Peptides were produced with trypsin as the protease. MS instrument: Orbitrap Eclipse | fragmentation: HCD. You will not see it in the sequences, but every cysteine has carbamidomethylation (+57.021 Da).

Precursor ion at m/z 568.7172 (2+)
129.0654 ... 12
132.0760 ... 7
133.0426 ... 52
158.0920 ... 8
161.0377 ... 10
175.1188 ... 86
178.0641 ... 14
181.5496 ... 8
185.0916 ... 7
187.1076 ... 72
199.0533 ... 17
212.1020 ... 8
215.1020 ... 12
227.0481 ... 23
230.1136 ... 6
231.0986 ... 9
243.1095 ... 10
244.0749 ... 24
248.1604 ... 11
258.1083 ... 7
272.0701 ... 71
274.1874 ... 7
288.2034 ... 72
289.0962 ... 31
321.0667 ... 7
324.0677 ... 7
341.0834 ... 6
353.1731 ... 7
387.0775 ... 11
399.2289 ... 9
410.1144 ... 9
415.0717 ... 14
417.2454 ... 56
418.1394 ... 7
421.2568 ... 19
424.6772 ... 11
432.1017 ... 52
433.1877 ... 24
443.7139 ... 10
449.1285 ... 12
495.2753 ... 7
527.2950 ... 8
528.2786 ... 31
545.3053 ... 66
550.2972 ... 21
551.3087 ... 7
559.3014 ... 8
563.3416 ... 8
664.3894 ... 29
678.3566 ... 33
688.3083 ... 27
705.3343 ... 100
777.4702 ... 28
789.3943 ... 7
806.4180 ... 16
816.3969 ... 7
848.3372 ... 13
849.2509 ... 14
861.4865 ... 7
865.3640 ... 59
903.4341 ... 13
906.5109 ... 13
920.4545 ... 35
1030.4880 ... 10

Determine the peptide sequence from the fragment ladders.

The 2+ precursor at m/z 568.7172 corresponds to a neutral mass of 1135.420 Da.

y ions read from the C-terminal end; the starting point is water plus a proton (19.018):
y1 175.1188: +156.1010 = R
y2 288.2034: +113.0846 = L/I
y3 417.2454: +129.0420 = E
y4 545.3053: +128.0599 = Q
y5 705.3343: +160.0290 = C(+57.02)
y6 865.3640: +160.0297 = C(+57.02)
Between the last y ion and the whole peptide (MH+): 271.06 = a gap of unknown composition

Beginning at a proton (1.007), read the b ions from the N-terminus:
b(n) 272.0701: +271.0628 = a gap of unknown composition
b(n) 432.1017: +160.0316 = C(+57.02)

What the steps support is (271.0628 Da)CCQELR; they leave the rest open. Each L may be isoleucine.

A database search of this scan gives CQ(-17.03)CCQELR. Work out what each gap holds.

Gap 271.0628 -> C(+57.02)Q(-17.03) (271.063)
Peptide mass: 1135.421 Da (calculated).

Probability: 90%
Fragment matches:
y5: 705.3343
y1: 175.1188
y2: 288.2034
b2: 272.0701
y4: 545.3053
y6: 865.3640
y3: 417.2454
b3: 432.1017
a1: 133.0426
int. CQ: 289.0962
y4-NH3: 528.2786
y5-NH3: 688.3083
y6++: 433.1877
a2: 244.0749
b3-NH3: 415.0717
y6-NH3: 848.3372
int. CCQ: 449.1285
y6-NH3++: 424.6772
y1-NH3: 158.0920
y4-H2O: 527.2950
int. CQE: 418.1394
y5++: 353.1731
int. QE: 258.1083
int. CC: 321.0667
int. QE-CO: 230.1136